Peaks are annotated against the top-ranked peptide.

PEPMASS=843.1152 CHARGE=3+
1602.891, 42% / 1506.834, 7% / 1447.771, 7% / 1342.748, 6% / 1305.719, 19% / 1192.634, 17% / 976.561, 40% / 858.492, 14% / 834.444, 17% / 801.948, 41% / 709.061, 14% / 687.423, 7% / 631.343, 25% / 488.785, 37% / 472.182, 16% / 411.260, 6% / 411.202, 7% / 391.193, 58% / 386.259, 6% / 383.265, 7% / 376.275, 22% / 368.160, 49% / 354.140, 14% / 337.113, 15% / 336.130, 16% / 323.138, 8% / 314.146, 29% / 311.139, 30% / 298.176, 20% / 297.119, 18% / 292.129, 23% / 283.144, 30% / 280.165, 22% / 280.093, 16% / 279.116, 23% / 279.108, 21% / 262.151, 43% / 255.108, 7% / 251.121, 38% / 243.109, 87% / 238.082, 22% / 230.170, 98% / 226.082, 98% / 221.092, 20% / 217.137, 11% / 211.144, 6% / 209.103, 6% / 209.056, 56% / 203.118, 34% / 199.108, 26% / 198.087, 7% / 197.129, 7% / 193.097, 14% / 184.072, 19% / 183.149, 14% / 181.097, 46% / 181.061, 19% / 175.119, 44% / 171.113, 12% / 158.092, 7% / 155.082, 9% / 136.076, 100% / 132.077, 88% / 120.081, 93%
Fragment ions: 175.119 = y1 +R; 262.151 = y2 +S; 391.193 = y3 +E; 976.561 = y6 +IK[TMT6plex]D; 488.785 = y6^2; 1192.634 = y8 +TD; 1305.719 = y9 +I; 1602.891 = y12 +PTV; 801.948 = y12^2; 858.492 = y13^2 +L; 243.109 = b2 +NQ; 314.146 = b3 +A; 158.092 = y1-17; 226.082 = b2-17; 297.119 = b3-17; 354.140 = b4-17; 171.113 = internal PT-28; 181.097 = internal PT-18; 183.149 = internal LP-28; 193.097 = internal GY-28; 199.108 = internal PT; 211.144 = internal LP; 221.092 = internal GY; 251.121 = internal FM-28; 279.116 = internal FM; 280.165 = internal PTV-18; 283.144 = internal YF-28; 292.129 = internal AGY; 298.176 = internal PTV; 311.139 = internal YF; 368.160 = internal GYF; 411.260 = internal LPTV; 687.423 = internal TDIK[TMT6plex]; 120.081 = Imm-F; 136.076 = Imm-Y; 230.170 = cleaved tag
Hits: {"NQAGYFMLPTVITDIK[TMT6plex]DESR": 0.90}
PTMs: a TMT 6/10/11-plex tag on K16 | Formula: C109[13C]4H180N27[15N]O35S | Backbone bonds with an ion: 10 of 19 | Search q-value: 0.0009 | Protein match: 2-aminomuconic semialdehyde dehydrogenase (Aldh8a1, Q8BH00) | Species: Mus musculus

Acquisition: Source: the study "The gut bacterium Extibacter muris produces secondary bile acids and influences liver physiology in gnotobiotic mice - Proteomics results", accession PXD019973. This one is from Mus musculus. The sample: material: liver. Digestion was done with trypsin. Mass spectrometer used: Q Exactive HF.